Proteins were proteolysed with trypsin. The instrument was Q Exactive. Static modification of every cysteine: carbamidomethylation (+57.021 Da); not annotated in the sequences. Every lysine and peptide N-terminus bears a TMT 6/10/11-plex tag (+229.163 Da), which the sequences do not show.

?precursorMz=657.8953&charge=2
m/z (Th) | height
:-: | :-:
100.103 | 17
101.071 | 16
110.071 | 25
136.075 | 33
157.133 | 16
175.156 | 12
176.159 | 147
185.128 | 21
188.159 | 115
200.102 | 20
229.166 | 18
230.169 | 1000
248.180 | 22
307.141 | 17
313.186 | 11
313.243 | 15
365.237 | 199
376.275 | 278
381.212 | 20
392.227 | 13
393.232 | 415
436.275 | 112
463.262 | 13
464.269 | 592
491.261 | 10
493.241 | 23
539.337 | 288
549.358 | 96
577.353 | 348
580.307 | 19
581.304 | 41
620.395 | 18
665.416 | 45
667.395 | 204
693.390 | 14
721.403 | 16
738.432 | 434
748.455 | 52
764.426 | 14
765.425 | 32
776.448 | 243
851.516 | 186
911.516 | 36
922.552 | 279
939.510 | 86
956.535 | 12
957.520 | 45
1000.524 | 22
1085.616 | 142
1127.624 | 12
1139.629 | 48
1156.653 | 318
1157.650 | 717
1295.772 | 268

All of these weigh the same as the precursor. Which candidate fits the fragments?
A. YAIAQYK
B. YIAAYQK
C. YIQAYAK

Answer: A, YAIAQYK. Series b and y, matched ions: 11 for A, 7 for B and 4 for C.

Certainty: very high, 99%
Interpreted peaks: 230.17 [intact tag], 464.27 [b2], 738.43 [y4], 393.23 [b1], 577.35 [b3], 539.34 [y2], 922.55 [y6], 376.28 [y1], 776.45 [b5], 667.40 [y3], 365.24 [a1], 851.52 [y5], 436.28 [a2], 549.36 [a3], 939.51 [b6], 748.46 [a5], 911.52 [a6], 136.08 [imm Y], 185.13 [internal AI], 200.10 [internal AQ], 721.40 [y4-NH3], 101.07 [imm Q], 157.13 [internal AI-CO], 313.19 [internal IAQ]